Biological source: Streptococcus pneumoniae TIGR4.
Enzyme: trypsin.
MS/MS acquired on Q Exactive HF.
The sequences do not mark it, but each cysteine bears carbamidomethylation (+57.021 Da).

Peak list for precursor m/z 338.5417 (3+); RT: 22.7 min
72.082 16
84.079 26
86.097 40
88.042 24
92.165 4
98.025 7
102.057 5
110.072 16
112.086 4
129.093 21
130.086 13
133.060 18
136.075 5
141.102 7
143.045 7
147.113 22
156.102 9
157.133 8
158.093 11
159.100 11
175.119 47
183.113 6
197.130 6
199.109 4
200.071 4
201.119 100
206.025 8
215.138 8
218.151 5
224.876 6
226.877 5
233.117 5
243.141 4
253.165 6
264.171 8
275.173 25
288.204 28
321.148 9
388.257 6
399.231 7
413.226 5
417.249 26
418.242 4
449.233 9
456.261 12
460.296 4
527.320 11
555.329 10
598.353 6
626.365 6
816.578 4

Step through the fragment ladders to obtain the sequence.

The precursor ion (m/z 338.5417, charge 3+) has a neutral mass of 1012.603 Da.

y-ion series, C-terminus onward, starting at 19.018 (water plus a proton):
y1 147.113: +128.095 = K
y2 218.151: +71.038 = A
y3 275.173: +57.022 = G
y4 388.257: +113.084 = L/I
Beyond the last y ion, up to the whole peptide (MH+): 625.35 = an open gap

Series: b; read from: N-terminus; start: a proton (1.007):
b ion 399.231: +398.224 = an open gap
b ion 456.261: +57.030 = G
b ion 555.329: +99.068 = V
b ion 626.365: +71.036 = A

The steps fix [398.224]GVALGAK, where a mass stands for residues that they leave open. Any L could be I.

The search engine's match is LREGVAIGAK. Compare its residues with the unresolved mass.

LRE accounts for the 398.224 gap (calc. 398.228).
The peptide's calculated mass is 1012.603 Da.

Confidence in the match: confident, 99%
Fragment annotation:
- 147.113: y1
- 218.151: y2
- 275.173: y3
- 388.257: y4
- 399.231: b3
- 456.261: b4
- 555.329: b5
- 626.365: b6
- 130.086: y1-NH3
- 598.353: y7-NH3
- 253.165: b2-NH3
- 72.082: immonium V
- 86.097: immonium L/I
- 102.057: immonium E
- 112.086: immonium R-NH3